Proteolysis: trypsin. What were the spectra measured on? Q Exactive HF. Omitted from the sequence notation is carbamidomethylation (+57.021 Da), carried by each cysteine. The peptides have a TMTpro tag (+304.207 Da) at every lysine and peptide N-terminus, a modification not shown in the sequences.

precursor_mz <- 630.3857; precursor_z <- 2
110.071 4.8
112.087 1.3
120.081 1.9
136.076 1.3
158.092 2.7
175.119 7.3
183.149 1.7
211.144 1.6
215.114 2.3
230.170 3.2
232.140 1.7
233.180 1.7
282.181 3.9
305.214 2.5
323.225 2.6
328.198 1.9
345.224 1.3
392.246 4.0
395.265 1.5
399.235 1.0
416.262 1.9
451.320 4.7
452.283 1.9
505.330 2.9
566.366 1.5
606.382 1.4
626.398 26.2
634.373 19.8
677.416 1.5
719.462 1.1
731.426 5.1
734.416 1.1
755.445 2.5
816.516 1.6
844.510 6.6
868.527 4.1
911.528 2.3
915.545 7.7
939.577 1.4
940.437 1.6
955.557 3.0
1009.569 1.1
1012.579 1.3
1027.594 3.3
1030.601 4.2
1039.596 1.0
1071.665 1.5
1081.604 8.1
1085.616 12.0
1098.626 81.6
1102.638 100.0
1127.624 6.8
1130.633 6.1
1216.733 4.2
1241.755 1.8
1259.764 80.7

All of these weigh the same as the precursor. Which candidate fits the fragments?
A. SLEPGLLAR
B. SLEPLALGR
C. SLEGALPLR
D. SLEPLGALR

Final answer: B, SLEPLALGR.

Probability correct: 0.99
Fragment ions:
112.09  R-NH3 immonium
158.09  y(1)-NH3
175.12  y(1)
215.11  y(2)-NH3
232.14  y(2)
282.18  internal-PLA
305.21  intact tag
328.20  y(3)-NH3
345.22  y(3)
392.25  b(1)
395.27  internal-PLAL
399.24  y(4)-NH3
416.26  y(4)
452.28  internal-PLALG
505.33  b(2)
606.38  a(3)
626.40  y(6)
634.37  b(3)
731.43  b(4)
755.45  y(7)
816.52  a(5)
844.51  b(5)
868.53  y(8)
915.55  b(6)
1259.76  precursor